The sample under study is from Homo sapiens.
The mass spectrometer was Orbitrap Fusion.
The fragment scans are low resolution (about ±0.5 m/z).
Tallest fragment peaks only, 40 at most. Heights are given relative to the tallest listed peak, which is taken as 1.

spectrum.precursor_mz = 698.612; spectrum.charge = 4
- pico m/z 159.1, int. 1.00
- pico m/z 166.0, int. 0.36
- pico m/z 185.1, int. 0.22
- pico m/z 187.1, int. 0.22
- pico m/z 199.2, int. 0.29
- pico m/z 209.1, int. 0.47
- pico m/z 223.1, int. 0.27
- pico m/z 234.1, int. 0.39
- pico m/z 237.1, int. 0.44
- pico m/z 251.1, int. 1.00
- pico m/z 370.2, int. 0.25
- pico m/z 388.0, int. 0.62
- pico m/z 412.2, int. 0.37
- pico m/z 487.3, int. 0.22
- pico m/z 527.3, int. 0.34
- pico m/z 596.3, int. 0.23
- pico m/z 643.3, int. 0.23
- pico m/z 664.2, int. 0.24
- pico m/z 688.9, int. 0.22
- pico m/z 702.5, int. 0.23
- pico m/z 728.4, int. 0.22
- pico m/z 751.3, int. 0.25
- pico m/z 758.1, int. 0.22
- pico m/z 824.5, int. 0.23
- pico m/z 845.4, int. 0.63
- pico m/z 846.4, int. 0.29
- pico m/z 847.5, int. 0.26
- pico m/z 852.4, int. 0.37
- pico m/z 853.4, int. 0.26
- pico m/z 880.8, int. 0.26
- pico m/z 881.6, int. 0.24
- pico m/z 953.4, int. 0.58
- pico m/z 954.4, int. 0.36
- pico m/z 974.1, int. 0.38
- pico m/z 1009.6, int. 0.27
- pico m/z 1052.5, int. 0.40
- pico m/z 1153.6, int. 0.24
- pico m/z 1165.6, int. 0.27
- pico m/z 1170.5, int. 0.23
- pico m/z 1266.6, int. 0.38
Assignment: LHHVSSLAWLDEHTLVTTSHDASVK[+8.0142] [confident]
Modified residues: a heavy SILAC label on K25; Chemical formula: C117[13C]6H191N33[15N]2O39; Calculated monoisotopic mass: 2790.4180 Da; Explained intensity: 71%; From protein: WD repeat-containing protein 1 (WDR1, O75083); Location: 576-600; Observed mass: 2790.419 Da; Order not fixed by the main ion series: L1-H2, H3-V4, S5-L7, D11-E12, A22-K25
Labelled peaks: 159.1 -> immonium W; 223.1 -> a2; 237.1 -> y2-17; 251.1 -> b2; 370.2 -> b3-18; 388.0 -> b3 or b7(2+); 412.2 -> y4; 487.3 -> b4; 527.3 -> y5; 643.3 -> b6-18; 664.2 -> y6; 702.5 -> y13(2+); 751.3 -> y7; 824.5 -> y15(2+); 845.4 -> b8; 846.4 -> b8 M+1; 852.4 -> y8; 880.8 -> y16(2+); 953.4 -> y9; 954.4 -> y9 M+1; 974.1 -> y17(2+); 1009.6 -> y18(2+); 1052.5 -> y10; 1165.6 -> y11; 1266.6 -> y12